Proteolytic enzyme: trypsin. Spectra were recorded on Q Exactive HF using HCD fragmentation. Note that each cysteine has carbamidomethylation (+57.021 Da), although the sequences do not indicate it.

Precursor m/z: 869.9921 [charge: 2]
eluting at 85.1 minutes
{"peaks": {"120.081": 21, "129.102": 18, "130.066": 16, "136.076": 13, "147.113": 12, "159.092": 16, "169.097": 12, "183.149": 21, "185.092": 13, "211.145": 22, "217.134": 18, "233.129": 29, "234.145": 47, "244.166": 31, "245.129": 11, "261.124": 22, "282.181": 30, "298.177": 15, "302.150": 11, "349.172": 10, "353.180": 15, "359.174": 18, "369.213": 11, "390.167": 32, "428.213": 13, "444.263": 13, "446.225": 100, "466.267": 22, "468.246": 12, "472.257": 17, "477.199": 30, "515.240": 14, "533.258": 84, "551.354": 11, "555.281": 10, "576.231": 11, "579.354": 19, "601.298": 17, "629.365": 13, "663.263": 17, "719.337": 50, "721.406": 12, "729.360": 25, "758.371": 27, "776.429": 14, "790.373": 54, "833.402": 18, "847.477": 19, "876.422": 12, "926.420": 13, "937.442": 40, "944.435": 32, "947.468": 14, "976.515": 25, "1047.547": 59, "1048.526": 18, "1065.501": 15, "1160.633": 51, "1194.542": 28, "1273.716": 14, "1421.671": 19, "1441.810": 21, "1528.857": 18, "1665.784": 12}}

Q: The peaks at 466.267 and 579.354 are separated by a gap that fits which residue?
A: The observed gap, 113.087, agrees with the residue mass of leucine or isoleucine (L/I), 113.084.

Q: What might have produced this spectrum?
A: IPSPAIIAEAFGSIQPK, near certain, 99%

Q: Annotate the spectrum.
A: {"147.113": "y_1", "244.166": "y_2", "629.365": "y_6", "776.429": "y_7", "847.477": "y_8", "976.515": "y_9", "1047.547": "y_10", "1160.633": "y_11", "1273.716": "y_12", "1441.810": "y_14", "721.406": "y_14++", "211.145": "b_2", "298.177": "b_3", "466.267": "b_5", "579.354": "b_6", "129.102": "y_1-H2O", "183.149": "a_2", "551.354": "a_6", "282.181": "internal PAI", "353.180": "internal PSPA", "369.213": "internal SPAI", "120.081": "F immonium"}
Further peaks fit a co-eluting peptide: GEPYESPLAPFGGIEQFAWSPDSK, charge 3, m/z 870.41; its peaks: y_2 234.145, y_3 349.172, y_4 446.225, y_5 533.258, b_5 576.231, b_6 663.263, y_6 719.337, y_7 790.373, y_8 937.442, b_9 944.435, y_9 1065.501, y_10 1194.542, y_13 1421.671, y_15 1665.784